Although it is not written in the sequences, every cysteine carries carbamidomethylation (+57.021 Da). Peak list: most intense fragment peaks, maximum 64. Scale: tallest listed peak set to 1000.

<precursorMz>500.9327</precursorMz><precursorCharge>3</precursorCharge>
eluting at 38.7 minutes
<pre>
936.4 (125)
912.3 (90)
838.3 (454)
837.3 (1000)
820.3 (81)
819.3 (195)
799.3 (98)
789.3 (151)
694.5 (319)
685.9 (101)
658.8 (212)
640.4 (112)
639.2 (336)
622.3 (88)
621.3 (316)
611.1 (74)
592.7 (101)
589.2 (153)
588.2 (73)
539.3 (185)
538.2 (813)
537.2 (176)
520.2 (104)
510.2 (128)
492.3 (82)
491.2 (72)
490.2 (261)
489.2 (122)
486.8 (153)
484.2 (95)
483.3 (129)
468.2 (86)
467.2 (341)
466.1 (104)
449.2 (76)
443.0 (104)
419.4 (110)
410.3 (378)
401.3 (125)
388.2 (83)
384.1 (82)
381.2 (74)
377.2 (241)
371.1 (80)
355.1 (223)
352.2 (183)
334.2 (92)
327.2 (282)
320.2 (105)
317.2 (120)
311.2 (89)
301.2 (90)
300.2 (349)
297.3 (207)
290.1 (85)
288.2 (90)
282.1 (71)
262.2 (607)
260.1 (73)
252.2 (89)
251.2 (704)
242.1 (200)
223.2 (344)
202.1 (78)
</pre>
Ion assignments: 262.2: y2; 377.2: y3; 490.2: y4; 589.2: y5; 352.2: y6^2; 789.3: y7; 936.4: y8; 658.8: y11^2; 694.5: y12^2; 300.2: b3; 799.3: b7; 282.1: b3-H2O; 537.2: y9^2 or a5; 491.2: y4 isotope
Interpretation: LADQHFSLVIN[+0.9840]SR, 0.99
PTMs: deamidation on N11 | Formula: C66H105N19O21 | Theoretical neutral mass: 1499.7732 Da | Matched intensity: 24% | Cleavages seen: 10 of 12 | Protein: NADPH-dependent reductase BacG (bacG, P39644) | Location: 23-35 | Protein's organism: Bacillus subtilis | Precursor neutral mass: 1499.776 Da

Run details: The sample analysed here came from Bacillus subtilis subsp. subtilis NCIB 3610 = ATCC 6051 = DSM 10. Time-resolved study of metabolic remodeling during pellicle biofilm development in Bacillus subtilis, combining metabolomics, transcriptomics and proteomics. Biofilm cells were sampled at time points from 8 to 32 hours of growth; these runs are proteomic analyses of late biofilm time points. Conditions of this sample: strain: NCIB 3610; material: pellicle biofilm cells; time: 28 h. Protein cleavage by trypsin. Dissociation method: HCD. Expect fragment mass errors of up to 0.5 m/z.